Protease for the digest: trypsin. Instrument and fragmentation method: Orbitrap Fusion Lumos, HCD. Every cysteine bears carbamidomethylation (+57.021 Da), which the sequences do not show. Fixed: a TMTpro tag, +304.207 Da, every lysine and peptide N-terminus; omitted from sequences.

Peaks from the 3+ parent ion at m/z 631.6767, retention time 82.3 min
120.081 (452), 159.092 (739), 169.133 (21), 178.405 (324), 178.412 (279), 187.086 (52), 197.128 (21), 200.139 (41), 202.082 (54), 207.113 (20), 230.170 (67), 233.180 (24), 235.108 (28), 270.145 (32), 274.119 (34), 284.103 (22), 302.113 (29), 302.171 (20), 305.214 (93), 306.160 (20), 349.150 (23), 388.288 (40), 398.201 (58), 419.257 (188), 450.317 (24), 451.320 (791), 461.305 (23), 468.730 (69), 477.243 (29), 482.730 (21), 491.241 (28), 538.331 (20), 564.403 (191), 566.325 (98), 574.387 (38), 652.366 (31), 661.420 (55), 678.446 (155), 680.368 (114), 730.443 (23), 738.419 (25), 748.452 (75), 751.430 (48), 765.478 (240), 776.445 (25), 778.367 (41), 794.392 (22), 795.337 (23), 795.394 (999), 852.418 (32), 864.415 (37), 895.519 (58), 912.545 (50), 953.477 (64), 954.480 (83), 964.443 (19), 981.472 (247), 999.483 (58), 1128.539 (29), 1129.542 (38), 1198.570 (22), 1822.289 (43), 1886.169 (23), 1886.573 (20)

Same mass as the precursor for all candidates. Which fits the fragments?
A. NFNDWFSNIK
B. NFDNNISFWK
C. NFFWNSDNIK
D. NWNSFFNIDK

The answer is A. Ion matches (b and y): 11 for A, 4 for B, 5 for C and 3 for D.

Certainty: very strong
Peaks accounted for: imm. F 120.081 | imm. W 159.092 | internal-SN 202.082 | internal-FS-CO 207.113 | internal-FS 235.108 | internal-DW-CO 274.119 | internal-DW 302.113 | tag ion 305.214 | internal-FSN 349.150 | b1 419.257 | y1 451.320 | a2 538.331 | y2 564.403 | b2 566.325 | y3-NH3 661.420 | y3 678.446 | b3 680.368 | y4-NH3 748.452 | y4 765.478 | b4-NH3 778.367 | b4 795.394 | y5-NH3 895.519 | y5 912.545 | a5 953.477 | b5-NH3 964.443 | b5 981.472 | b6 1128.539 | b6 isotope 1129.542